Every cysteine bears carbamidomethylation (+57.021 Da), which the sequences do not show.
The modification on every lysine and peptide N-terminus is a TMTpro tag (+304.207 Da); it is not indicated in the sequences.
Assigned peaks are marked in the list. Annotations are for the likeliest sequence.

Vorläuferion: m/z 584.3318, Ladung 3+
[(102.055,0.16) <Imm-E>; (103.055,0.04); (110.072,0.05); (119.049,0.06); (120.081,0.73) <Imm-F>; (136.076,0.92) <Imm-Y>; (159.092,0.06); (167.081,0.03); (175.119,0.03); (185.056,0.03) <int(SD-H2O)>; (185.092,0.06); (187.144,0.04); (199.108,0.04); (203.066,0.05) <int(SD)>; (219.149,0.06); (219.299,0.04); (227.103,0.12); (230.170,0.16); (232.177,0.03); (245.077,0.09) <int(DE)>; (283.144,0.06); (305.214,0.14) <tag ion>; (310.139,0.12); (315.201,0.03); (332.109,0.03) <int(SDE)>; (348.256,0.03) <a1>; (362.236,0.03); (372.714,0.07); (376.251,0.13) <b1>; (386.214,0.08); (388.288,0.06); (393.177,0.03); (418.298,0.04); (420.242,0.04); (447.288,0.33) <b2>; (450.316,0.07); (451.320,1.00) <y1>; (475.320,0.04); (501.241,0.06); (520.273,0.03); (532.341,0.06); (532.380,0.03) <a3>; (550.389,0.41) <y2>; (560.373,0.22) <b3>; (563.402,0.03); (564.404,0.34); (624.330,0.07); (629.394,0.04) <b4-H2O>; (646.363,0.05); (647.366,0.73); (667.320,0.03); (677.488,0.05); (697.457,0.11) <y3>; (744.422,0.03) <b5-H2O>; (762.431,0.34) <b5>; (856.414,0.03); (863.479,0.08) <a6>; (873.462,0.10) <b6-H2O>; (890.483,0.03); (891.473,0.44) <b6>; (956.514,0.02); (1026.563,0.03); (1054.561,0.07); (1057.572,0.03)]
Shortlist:
* AALSDEYFVK [99%]
Formula: C69[13C]14H129N13[15N]4O23; Monoisotopic mass: 1749.9798 Da; Precursor mass error: -3.6 ppm; Intensity explained: 63%; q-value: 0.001; Measured neutral mass: 1749.974 Da

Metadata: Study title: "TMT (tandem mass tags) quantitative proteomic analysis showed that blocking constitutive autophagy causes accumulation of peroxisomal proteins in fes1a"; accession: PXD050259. In terms of species, the sample is from Arabidopsis thaliana. Experimental condition: material: seedlings; medium: MS solid medium. Peptides were generated by digestion with trypsin. Data were collected with HCD fragmentation on Q Exactive HF.